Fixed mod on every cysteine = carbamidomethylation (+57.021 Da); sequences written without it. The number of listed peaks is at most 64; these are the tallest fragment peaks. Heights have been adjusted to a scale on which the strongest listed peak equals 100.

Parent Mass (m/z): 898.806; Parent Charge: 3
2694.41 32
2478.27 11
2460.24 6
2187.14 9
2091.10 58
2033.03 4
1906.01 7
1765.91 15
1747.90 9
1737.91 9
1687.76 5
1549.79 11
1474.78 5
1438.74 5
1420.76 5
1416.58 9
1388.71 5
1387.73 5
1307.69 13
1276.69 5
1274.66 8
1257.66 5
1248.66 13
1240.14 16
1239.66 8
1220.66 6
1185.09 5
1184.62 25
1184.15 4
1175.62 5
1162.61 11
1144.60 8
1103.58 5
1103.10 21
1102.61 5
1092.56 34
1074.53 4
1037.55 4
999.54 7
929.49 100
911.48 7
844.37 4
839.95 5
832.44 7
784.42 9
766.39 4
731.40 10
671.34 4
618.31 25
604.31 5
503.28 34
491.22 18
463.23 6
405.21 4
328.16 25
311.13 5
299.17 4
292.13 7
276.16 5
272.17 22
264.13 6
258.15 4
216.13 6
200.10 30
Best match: AQQYIGQLDKELSKYPTLN(deam)NLEK 0.98
Formula: C120H192N30O40
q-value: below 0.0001
Taxon: Sordaria macrospora
Assigned peaks: [(200.10, "b2"), (216.13, "int(SK)"), (258.15, "y2-H2O"), (264.13, "int(QY-CO)"), (276.16, "y2"), (292.13, "int(QY)"), (299.17, "int(IGQ)"), (311.13, "b3-NH3"), (328.16, "b3"), (405.21, "int(QYI)"), (463.23, "a4"), (491.22, "b4"), (503.28, "y4"), (604.31, "b5"), (618.31, "y5"), (731.40, "y6"), (832.44, "y7"), (911.48, "y8-H2O"), (929.49, "y8"), (1037.55, "y18-NH3 2+"), (1074.53, "y9-H2O"), (1092.56, "y9"), (1102.61, "y19 2+"), (1175.62, "y20-NH3 2+"), (1220.66, "y10"), (1239.66, "y21-NH3 2+"), (1307.69, "y11"), (1387.73, "b12"), (1420.76, "y12"), (1549.79, "y13"), (1737.91, "a15"), (1747.90, "b15-H2O"), (1765.91, "b15"), (1906.01, "y16"), (2091.10, "y18"), (2187.14, "y19-NH3"), (2478.27, "y21-NH3"), (2694.41, "p")]

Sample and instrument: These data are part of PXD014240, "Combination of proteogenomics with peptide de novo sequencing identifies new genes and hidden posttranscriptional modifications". Organism of origin: Sordaria macrospora. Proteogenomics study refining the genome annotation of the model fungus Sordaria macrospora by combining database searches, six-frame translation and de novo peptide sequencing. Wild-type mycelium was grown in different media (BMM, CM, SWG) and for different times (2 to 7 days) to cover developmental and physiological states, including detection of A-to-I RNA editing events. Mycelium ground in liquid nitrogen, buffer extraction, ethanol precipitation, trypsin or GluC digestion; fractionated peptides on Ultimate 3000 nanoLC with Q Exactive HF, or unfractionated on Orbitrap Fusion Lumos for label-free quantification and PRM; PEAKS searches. The sample was digested using trypsin.